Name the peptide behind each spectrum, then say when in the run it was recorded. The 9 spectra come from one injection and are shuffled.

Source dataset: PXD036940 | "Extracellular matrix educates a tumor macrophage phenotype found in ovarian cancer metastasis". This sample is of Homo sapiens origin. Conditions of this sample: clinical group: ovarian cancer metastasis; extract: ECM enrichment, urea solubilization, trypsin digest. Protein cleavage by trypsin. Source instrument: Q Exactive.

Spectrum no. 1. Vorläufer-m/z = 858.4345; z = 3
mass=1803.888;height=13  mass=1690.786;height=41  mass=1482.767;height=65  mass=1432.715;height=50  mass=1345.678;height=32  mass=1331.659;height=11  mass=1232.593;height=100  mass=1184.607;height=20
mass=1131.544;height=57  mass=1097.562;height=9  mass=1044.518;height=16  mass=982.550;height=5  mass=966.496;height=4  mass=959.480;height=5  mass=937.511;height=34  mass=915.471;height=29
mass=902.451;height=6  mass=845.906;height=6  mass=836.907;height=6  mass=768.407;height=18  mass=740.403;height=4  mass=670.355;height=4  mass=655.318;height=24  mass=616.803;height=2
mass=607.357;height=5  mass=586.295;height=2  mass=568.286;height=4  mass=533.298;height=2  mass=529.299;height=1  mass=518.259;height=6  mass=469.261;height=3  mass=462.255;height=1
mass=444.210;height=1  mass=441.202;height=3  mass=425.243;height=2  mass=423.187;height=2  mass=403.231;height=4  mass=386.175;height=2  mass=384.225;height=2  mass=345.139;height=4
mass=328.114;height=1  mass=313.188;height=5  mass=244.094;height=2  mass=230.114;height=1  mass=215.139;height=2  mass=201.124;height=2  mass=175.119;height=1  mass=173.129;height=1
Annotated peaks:
| m/z | ion |
|---|---|
| 175.119 | y1 |
| 403.231 | y3 |
| 518.259 | y4 |
| 655.318 | y5 |
| 768.407 | y6 |
| 915.471 | y7 |
| 1044.518 | y8 |
| 1131.544 | y9 |
| 1232.593 | y10 |
| 616.803 | y10^2+ |
| 1345.678 | y11 |
| 1432.715 | y12 |
| 1690.786 | y14 |
| 845.906 | y14^2+ |
| 1803.888 | y15 |
| 902.451 | y15^2+ |
| 201.124 | b2 |
| 836.907 | y14-18^2+ |
| 173.129 | a2 |
| 215.139 | int LT |
| 230.114 | int TQ |
Candidate sequences:
- VTQNLTLIEESLTSEFIHDIDR [90%]
RT (min): 131.9

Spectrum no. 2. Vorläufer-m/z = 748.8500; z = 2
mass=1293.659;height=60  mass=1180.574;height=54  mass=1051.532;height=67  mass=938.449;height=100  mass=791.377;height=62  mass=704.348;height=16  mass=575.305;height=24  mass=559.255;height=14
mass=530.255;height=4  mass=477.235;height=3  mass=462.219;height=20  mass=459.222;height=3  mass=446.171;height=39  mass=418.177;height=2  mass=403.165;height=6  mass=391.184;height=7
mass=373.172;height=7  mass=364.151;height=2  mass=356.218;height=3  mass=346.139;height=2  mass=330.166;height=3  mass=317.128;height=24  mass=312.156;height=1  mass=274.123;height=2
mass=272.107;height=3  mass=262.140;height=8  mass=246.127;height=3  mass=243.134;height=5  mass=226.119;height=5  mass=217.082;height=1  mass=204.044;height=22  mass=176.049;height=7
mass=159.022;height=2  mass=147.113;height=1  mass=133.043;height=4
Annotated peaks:
| m/z | ion |
|---|---|
| 147.113 | y1 |
| 262.140 | y2 |
| 391.184 | y3 |
| 462.219 | y4 |
| 575.305 | y5 |
| 704.348 | y6 |
| 791.377 | y7 |
| 938.449 | y8 |
| 1051.532 | y9 |
| 1180.574 | y10 |
| 1293.659 | y11 |
| 204.044 | b1 |
| 317.128 | b2 |
| 446.171 | b3 |
| 559.255 | b4 |
| 373.172 | y3-18 |
| 176.049 | a1 |
| 418.177 | a3 |
| 217.082 | int SE |
| 243.134 | int LE |
| 312.156 | int SEL-18 |
| 330.166 | int SEL |
| 346.139 | int FSE-18 |
| 356.218 | int LEL |
| 364.151 | int FSE |
| 477.235 | int ELFS |
| 133.043 | immonium C(cam) |
Candidate sequences:
- [+43.0058]-C[+57.0215]LELFSELAEDK [90%]
RT (min): 126.6

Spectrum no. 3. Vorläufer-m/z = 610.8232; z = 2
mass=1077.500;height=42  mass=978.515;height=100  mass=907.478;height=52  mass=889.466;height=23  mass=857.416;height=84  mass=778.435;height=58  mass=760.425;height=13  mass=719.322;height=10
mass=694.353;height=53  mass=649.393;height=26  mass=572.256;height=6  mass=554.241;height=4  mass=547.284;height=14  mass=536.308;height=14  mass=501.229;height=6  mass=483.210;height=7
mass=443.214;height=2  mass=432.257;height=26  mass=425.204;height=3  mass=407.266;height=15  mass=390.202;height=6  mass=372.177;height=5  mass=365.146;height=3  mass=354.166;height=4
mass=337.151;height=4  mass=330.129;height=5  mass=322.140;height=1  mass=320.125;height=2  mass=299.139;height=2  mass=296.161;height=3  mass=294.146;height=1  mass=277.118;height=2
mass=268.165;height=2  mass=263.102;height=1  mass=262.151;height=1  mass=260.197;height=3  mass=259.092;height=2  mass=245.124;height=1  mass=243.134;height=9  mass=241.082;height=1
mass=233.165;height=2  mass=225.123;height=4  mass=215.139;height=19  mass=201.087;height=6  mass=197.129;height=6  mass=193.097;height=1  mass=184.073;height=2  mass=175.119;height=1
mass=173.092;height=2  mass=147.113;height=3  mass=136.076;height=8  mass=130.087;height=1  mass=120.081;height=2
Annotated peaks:
| m/z | ion |
|---|---|
| 147.113 | y1 |
| 260.197 | y2 |
| 407.266 | y3 |
| 536.308 | y4 |
| 649.393 | y5 |
| 778.435 | y6 |
| 907.478 | y7 |
| 978.515 | y8 |
| 243.134 | b2 |
| 443.214 | b4 |
| 572.256 | b5 |
| 130.087 | y1-17 |
| 760.425 | y6-18 |
| 889.466 | y7-18 |
| 225.123 | b2-18 |
| 296.161 | b3-18 |
| 425.204 | b4-18 |
| 554.241 | b5-18 |
| 215.139 | a2 |
| 173.092 | int AE-28 |
| 201.087 | int AE |
| 241.082 | int EQ[+0.9840]-18 |
| 259.092 | int EQ[+0.9840] |
| 277.118 | int EF |
| 330.129 | int AEQ[+0.9840] |
| 354.166 | int EQ[+0.9840]L-18 |
| 372.177 | int EQ[+0.9840]L |
| 390.202 | int LEF |
| 120.081 | immonium F |
Candidate sequences:
- ELAEQ[+0.9840]LEFIK [99%]
RT (min): 87.4

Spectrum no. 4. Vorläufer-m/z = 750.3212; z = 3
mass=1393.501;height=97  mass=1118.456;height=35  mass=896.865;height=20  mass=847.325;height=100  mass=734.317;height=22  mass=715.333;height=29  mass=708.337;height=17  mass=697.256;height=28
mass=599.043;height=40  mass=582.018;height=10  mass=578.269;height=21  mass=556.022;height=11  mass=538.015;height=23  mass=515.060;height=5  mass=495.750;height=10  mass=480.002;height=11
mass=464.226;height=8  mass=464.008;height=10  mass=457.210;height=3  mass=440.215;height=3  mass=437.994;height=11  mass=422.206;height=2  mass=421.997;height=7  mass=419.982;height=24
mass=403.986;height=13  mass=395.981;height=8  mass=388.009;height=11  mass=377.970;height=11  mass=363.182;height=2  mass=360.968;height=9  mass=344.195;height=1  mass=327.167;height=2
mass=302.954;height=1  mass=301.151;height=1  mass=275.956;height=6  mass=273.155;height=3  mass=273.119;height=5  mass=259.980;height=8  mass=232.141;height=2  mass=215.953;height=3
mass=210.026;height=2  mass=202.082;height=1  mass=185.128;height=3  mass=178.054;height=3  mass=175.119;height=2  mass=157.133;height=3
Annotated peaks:
| m/z | ion |
|---|---|
| 175.119 | y1 |
| 232.141 | y2 |
| 363.182 | y3 |
| 464.226 | y4 |
| 578.269 | y5 |
| 715.333 | y6 |
| 422.206 | y7^2+ |
| 1118.456 | y9 |
| 1393.501 | y11 |
| 697.256 | y11^2+ |
| 847.325 | y15^2+ |
| 896.865 | y16^2+ |
| 185.128 | b2 |
| 440.215 | b5-17 |
| 157.133 | a2 |
| 202.082 | int SGG |
| 273.119 | int TGN |
| 301.151 | int NVS |
Candidate sequences:
- LATGNVSGGVC[+57.0215]DDC[+57.0215]QHNTMGR [99%]
RT (min): 40.0

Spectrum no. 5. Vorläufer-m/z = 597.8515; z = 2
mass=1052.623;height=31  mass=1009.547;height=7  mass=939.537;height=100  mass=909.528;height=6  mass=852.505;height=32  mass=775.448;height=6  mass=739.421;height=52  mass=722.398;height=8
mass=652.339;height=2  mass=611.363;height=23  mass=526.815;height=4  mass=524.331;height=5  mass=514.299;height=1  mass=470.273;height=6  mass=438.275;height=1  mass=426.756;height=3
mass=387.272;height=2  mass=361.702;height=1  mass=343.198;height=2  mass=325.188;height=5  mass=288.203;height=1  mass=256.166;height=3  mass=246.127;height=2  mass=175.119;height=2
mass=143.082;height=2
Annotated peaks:
| m/z | ion |
|---|---|
| 175.119 | y1 |
| 288.203 | y2 |
| 387.272 | y3 |
| 524.331 | y4 |
| 611.363 | y5 |
| 739.421 | y6 |
| 852.505 | y7 |
| 426.756 | y7^2+ |
| 939.537 | y8 |
| 470.273 | y8^2+ |
| 1052.623 | y9 |
| 526.815 | y9^2+ |
| 143.082 | b1 |
| 256.166 | b2 |
| 343.198 | b3 |
| 722.398 | y6-17 |
| 361.702 | y6-17^2+ |
| 325.188 | b3-18 |
| 438.275 | b4-18 |
Candidate sequences:
- [+43.0058]-VLSIQSHVIR [85%]
- none of these [15%]
RT (min): 77.8

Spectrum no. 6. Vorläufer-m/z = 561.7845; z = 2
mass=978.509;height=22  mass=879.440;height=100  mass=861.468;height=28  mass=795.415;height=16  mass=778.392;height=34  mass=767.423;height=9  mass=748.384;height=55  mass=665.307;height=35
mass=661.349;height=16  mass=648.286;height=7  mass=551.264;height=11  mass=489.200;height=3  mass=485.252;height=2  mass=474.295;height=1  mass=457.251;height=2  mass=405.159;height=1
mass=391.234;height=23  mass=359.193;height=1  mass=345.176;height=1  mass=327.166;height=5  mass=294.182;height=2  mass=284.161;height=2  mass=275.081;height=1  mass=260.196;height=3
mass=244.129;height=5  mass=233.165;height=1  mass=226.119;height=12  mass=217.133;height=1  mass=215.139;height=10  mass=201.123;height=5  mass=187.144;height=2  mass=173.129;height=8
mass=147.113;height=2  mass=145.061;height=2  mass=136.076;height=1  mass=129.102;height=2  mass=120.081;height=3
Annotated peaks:
| m/z | ion |
|---|---|
| 147.113 | y1 |
| 294.182 | y2 |
| 391.234 | y3 |
| 551.264 | y4 |
| 665.307 | y5 |
| 778.392 | y6 |
| 879.440 | y7 |
| 978.509 | y8 |
| 145.061 | b1 |
| 244.129 | b2 |
| 345.176 | b3 |
| 129.102 | y1-18 |
| 648.286 | y5-17 |
| 226.119 | b2-18 |
| 327.166 | b3-18 |
| 173.129 | int VT-28 |
| 187.144 | int TI-28 |
| 201.123 | int VT |
| 215.139 | int TI |
| 275.081 | int NC[+57.0215] |
| 405.159 | int C[+57.0215]PF |
| 120.081 | immonium F |
Candidate sequences:
- [+43.0058]-TVTINC[+57.0215]PFK [85%]
- none of these [15%]
RT (min): 77.7

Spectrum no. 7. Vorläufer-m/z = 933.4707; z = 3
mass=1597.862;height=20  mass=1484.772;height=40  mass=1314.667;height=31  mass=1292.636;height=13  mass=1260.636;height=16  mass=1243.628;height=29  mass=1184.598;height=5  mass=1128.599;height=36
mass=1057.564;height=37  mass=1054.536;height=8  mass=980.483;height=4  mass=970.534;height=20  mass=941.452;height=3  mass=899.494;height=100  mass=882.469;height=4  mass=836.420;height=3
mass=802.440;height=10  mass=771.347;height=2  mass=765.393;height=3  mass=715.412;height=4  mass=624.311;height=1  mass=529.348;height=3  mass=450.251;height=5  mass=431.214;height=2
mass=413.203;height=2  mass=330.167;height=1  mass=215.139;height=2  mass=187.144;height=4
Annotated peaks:
| m/z | ion |
|---|---|
| 529.348 | y4 |
| 715.412 | y6 |
| 802.440 | y7 |
| 899.494 | y8 |
| 450.251 | y8^2+ |
| 970.534 | y9 |
| 1057.564 | y10 |
| 1128.599 | y11 |
| 1243.628 | y12 |
| 1314.667 | y13 |
| 1484.772 | y15 |
| 1597.862 | y16 |
| 1054.536 | y21^2+ |
| 1184.598 | y23^2+ |
| 1292.636 | y25^2+ |
| 215.139 | b2 |
| 431.214 | b4 |
| 882.469 | y8-17 |
| 1260.636 | y25-64^2+ |
| 413.203 | b4-18 |
| 941.452 | b19-18^2+ |
| 187.144 | a2 |
| 330.167 | int LSE |
Candidate sequences:
- TLSELM[+15.9949]SQTGHLGLAN[+0.9840]ASAPSGEQLLR [98%]
RT (min): 83.1

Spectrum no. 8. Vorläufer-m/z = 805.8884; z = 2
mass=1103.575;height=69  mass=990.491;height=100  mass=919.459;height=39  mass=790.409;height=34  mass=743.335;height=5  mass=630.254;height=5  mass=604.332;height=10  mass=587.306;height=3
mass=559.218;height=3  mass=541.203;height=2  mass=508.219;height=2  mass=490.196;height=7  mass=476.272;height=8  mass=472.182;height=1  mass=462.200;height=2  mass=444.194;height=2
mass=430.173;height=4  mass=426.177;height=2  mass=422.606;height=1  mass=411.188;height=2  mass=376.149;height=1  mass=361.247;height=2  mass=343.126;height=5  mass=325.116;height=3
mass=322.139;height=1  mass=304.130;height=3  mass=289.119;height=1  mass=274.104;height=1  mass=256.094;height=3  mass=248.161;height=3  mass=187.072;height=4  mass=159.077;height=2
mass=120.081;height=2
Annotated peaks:
| m/z | ion |
|---|---|
| 248.161 | y2 |
| 361.247 | y3 |
| 476.272 | y4 |
| 604.332 | y5 |
| 790.409 | y6 |
| 919.459 | y7 |
| 990.491 | y8 |
| 1103.575 | y9 |
| 187.072 | b2 |
| 274.104 | b3 |
| 587.306 | y5-17 |
| 256.094 | b3-18 |
| 343.126 | b4-18 |
| 490.196 | b5-18 |
| 159.077 | a2 |
| 304.130 | int SSF-18 |
| 322.139 | int SSF |
| 430.173 | int WQN[+0.9840] |
| 559.218 | int EWQN[+0.9840] |
| 120.081 | immonium F |
Candidate sequences:
- DASSFLAEWQN[+0.9840]ITK [98%]
RT (min): 117.1

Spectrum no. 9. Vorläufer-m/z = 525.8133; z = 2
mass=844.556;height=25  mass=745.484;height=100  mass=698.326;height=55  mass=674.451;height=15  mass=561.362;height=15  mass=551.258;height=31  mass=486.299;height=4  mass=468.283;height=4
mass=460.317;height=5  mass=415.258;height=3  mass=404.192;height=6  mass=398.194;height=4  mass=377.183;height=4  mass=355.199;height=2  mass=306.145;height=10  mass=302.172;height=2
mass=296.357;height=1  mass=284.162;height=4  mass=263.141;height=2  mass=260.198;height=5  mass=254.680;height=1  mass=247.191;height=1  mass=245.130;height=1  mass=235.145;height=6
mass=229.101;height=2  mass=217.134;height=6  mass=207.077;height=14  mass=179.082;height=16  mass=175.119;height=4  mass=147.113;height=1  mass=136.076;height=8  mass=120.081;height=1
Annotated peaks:
| m/z | ion |
|---|---|
| 147.113 | y1 |
| 260.198 | y2 |
| 460.317 | y4 |
| 561.362 | y5 |
| 674.451 | y6 |
| 745.484 | y7 |
| 844.556 | y8 |
| 207.077 | b1 |
| 306.145 | b2 |
| 377.183 | b3 |
| 179.082 | a1 |
| 284.162 | int LTS-18 |
| 302.172 | int LTS |
| 415.258 | int LTSL |
| 136.076 | immonium Y |
Candidate sequences:
- [+43.0058]-YVALTSLLK [85%]
- none of these [15%]
RT (min): 125.3